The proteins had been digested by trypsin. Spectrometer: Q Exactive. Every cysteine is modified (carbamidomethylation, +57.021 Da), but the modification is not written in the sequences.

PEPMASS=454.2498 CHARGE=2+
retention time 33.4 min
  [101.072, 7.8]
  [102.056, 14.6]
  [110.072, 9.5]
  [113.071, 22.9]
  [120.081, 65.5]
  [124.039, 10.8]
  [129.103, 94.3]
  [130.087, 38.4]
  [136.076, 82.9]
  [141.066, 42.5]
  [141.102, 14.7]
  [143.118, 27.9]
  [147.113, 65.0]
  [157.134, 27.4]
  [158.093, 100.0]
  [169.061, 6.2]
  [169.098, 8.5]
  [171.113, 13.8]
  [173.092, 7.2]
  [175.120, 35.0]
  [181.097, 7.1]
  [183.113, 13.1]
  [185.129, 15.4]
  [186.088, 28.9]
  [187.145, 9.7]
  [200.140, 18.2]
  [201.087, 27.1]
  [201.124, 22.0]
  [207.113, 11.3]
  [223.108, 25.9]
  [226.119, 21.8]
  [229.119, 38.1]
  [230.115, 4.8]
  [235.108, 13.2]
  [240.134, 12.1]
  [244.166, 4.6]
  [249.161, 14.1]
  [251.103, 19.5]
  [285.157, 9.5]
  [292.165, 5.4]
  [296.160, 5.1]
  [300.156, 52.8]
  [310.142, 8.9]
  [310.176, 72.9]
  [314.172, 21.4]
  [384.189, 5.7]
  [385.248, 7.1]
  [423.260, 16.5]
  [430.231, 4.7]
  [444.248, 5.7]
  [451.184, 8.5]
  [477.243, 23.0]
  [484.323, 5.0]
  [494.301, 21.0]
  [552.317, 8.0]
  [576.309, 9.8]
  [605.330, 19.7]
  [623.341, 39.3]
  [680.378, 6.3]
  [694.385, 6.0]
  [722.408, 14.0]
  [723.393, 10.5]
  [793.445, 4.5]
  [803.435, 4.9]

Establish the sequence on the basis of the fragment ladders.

The precursor m/z of 454.2498 at charge 2+ translates to a neutral mass of 906.485 Da.

y series from the C-terminal end, starting value H2O + H+ (19.018):
y1 147.113: +128.095 = K
y2 310.176: +163.063 = Y
y3 423.260: +113.084 = L/I
y4 494.301: +71.041 = A
y5 623.341: +129.040 = E
y6 722.408: +99.067 = V
y7 793.445: +71.037 = A
From the end of the y ladder to the whole peptide (MH+): 114.05 = N

b ladder (N-terminus first), start = proton (1.007):
b2 186.088: +185.081 = maybe A + N, or G + Q; order not shown
b3 285.157: +99.069 = V

With a calculated mass of 906.481 Da, NAVEALYK is the matched peptide. Note that the steps do not separate L from I.

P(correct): 0.99
Peak assignments: 102.056 = E immonium, 129.103 = y1-H2O, 130.087 = y1-NH3, 136.076 = Y immonium, 147.113 = y1, 158.093 = a2, 169.061 = b2-NH3, 186.088 = b2, 285.157 = b3, 292.165 = y2-H2O, 296.160 = internal EAL-H2O, 300.156 = internal AVE, 310.176 = y2, 314.172 = internal EAL, 423.260 = y3, 494.301 = y4, 605.330 = y5-H2O, 623.341 = y5, 722.408 = y6, 793.445 = y7